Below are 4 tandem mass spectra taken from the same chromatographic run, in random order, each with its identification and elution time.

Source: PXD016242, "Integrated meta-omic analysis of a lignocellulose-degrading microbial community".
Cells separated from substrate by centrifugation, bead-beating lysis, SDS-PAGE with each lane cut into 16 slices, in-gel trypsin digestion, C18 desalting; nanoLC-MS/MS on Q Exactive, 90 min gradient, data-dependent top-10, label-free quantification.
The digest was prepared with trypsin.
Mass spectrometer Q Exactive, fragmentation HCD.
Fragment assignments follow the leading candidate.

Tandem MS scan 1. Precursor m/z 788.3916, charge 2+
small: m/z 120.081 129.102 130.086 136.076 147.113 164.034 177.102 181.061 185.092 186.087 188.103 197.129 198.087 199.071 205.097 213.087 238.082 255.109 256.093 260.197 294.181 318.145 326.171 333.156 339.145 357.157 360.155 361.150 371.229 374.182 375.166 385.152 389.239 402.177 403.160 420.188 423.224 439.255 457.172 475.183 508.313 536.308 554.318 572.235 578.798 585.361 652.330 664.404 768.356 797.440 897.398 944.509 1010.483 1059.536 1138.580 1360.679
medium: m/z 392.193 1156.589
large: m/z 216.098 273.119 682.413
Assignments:
  682.413 y6
  273.119 b3
  216.098 b2
  1156.589 y10
  392.193 a4
  475.183 internal PDFD
  423.224 internal PPVE
  256.093 b3-NH3
  213.087 internal PD
  585.361 y5
  120.081 immonium F
  578.798 y10++
  199.071 b2-NH3
  536.308 internal PPVEL
  664.404 y6-H2O
  1360.679 y12
  944.509 y8
  420.188 b4
  260.197 y2
  294.181 internal PPV
  1059.536 y9
  797.440 y7
  147.113 y1
  389.239 y3
  129.102 y1-H2O
  360.155 internal FPD
  326.171 internal PVE
  188.103 a2
  255.109 b3-H2O
  185.092 internal PD-CO
  177.102 internal GF-CO
  198.087 b2-H2O
  371.229 y3-H2O
  403.160 b4-NH3
  402.177 b4-H2O
  572.235 internal PDFDP
  130.086 y1-NH3
  186.087 internal QG
  1138.580 y10-H2O
  333.156 internal QGF
  439.255 internal PVEL
  197.129 internal PV
  205.097 internal GF
  652.330 y11++
Candidates:
* SQGFPDFDPPVELK 0.99
Retention time: 44.2 min

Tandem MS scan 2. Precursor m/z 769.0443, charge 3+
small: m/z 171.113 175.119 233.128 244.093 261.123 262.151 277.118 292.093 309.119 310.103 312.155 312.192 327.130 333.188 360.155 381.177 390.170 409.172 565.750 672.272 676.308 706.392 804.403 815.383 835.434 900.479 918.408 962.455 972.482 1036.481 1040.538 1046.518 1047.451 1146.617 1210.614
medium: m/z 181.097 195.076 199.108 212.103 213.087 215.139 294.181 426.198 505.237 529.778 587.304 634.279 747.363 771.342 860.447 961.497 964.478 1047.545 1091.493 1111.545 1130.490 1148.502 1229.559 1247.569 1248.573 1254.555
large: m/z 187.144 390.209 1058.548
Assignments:
  1058.548 y10
  390.209 y4
  187.144 internal TL-CO
  505.237 y5
  634.279 y6
  1130.490 b11-H2O
  747.363 y7
  529.778 y10++
  771.342 b8
  215.139 internal TL
  860.447 y8
  294.181 internal PTL-H2O
  1148.502 b11
  181.097 internal PT-H2O
  199.108 internal PT
  1248.573 b12 iso1
  1247.569 b12
  1229.559 b12-H2O
  961.497 y9
  918.408 b9
  312.192 internal PTL
  1047.451 b10
  171.113 internal PT-CO
  175.119 y1
  262.151 y2
  565.750 b11-H2O++
  1040.538 y10-H2O
  333.188 y3
  277.118 internal FE
  672.272 b7
  244.093 internal N[Deamidated]GA
Candidates:
* ADAYGHGVFETVPTLLEN[Deamidated]GASR 0.99
Retention time: 41.4 min

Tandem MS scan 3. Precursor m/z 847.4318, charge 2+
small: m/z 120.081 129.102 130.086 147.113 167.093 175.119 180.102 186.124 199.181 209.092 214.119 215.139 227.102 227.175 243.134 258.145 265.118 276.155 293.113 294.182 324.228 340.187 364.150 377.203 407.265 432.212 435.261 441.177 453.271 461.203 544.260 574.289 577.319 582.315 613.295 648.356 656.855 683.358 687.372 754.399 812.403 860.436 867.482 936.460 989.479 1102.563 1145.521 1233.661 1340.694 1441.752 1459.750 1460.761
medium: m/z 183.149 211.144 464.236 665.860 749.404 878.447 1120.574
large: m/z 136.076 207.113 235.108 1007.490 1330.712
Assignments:
  207.113 a2
  235.108 b2
  1330.712 y12
  136.076 immonium Y
  1007.490 y9
  1120.574 y10
  211.144 internal PL
  183.149 internal PL-CO
  665.860 y12++
  878.447 y8
  464.236 y4
  749.404 y7
  324.228 internal PLL
  1233.661 y11
  648.356 y6
  577.319 y5
  147.113 y1
  453.271 internal EPLL
  364.150 b3
  293.113 internal YE
  377.203 y3
  129.102 y1-H2O
  989.479 y9-H2O
  243.134 internal LE
  582.315 internal PLLEE
  199.181 internal LL-CO
  1460.761 y13 iso1
  130.086 y1-NH3
  227.102 internal EP
  227.175 internal LL
  258.145 y2-H2O
  276.155 y2
  860.436 y8-H2O
  1459.750 y13
  687.372 b6
  215.139 internal LE-CO
  574.289 b5
  1102.563 y10-H2O
  209.092 internal EP-H2O
  656.855 y12-H2O++
  1441.752 y13-H2O
  265.118 internal YE-CO
  683.358 internal PLLEET
  461.203 b4
  340.187 internal EPL
Candidates:
* AYEPLLEETALSTEK 0.99
Retention time: 35.6 min

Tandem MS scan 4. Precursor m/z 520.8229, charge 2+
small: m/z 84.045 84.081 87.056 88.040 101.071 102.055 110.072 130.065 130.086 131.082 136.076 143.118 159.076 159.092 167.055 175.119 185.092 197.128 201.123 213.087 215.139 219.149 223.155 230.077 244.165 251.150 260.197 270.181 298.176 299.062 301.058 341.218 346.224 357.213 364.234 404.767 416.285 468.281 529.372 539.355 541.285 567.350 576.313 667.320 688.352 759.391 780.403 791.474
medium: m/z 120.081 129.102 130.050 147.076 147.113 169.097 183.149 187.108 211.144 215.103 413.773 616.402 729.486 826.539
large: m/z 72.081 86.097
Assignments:
  86.097 immonium L/I
  72.081 immonium V
  413.773 y8++
  616.402 y6
  183.149 internal PL-CO
  187.108 a2
  826.539 y8
  729.486 y7
  215.103 b2
  211.144 internal PL
  129.102 y1-H2O
  147.113 y1
  84.081 immonium K-NH3
  260.197 y2
  130.086 y1-NH3
  416.285 y4
  529.372 y5
  567.350 internal PLSLGV
  201.123 internal LS
  357.213 internal SLGV
  298.176 internal PLS
  213.087 internal DP
  404.767 y8-H2O++
  468.281 internal PLSLG
  88.040 immonium D
  185.092 internal DP-CO
  270.181 internal LGV
Candidates:
* VDPLSLGVLK 0.99
Retention time: 39.5 min